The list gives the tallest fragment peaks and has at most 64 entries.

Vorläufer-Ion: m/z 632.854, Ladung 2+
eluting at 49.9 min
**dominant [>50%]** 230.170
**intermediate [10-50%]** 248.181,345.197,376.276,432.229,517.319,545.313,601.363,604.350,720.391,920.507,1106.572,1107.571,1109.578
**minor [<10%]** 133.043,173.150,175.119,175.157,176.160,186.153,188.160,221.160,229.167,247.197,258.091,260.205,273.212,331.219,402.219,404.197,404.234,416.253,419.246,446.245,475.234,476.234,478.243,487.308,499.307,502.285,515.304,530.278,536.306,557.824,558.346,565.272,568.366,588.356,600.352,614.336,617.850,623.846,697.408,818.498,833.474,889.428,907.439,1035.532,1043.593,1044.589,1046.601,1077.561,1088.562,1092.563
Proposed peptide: [TMT6plex]-DSLSPC[Carbamidomethyl]K[TMT6plex]
Estimated confidence: 98%
Formula: C48[13C]8H95N11[15N]2O17S | Calculated monoisotopic mass: 1263.6899 Da | Bond coverage: 5 of 6 | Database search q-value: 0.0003 | From protein: MAGUK p55 subfamily member 2 (Mpp2, Q9WV34) | Organism: Mus musculus | Observed mass: 1263.693 Da | Order not shown by the fragments: S4-P5
Peak assignments:
y1: 376.276
y2: 536.306
y4: 720.391
y5: 833.474
y6: 920.507
b1: 345.197
b2: 432.229
b3: 545.313
b6: 889.428
b4-H2O: 614.336
a2: 404.234
a3: 517.319
parent-H2O^2: 623.846
imm C(cam): 133.043
cleaved tag: 230.170

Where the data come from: The material is from Mus musculus. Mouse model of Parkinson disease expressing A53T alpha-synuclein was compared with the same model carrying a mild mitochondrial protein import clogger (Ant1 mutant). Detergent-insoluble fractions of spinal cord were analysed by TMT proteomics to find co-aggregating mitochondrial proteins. The protease here was trypsin. What were the spectra measured on? Orbitrap Fusion Lumos.